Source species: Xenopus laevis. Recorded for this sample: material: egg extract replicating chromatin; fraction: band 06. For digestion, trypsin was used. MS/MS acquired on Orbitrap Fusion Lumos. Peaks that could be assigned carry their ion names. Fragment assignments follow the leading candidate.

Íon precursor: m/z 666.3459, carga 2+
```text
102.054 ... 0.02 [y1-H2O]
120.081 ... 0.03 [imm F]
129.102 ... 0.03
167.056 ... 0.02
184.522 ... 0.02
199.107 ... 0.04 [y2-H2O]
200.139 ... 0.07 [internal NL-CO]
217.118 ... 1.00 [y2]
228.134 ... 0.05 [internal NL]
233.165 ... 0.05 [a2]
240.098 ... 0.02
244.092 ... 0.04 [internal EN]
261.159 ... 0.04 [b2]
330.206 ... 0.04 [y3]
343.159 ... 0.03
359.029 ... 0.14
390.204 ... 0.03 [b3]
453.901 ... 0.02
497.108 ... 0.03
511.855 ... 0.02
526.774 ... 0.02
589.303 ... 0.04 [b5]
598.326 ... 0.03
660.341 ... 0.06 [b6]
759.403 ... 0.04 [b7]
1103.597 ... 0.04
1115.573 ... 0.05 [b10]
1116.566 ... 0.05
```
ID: FLEQAAVENLPT, near certain, 99%
Modifications: none | Calculated mass: 1330.6769 Da | Mass error: +0.3 ppm | Cleavages seen: 7 of 11 | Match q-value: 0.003 | Cleavage: one end was not made by the enzyme | Residues whose order the peaks leave open: F1-L2, Q4-A5, E8-N9, P11-T12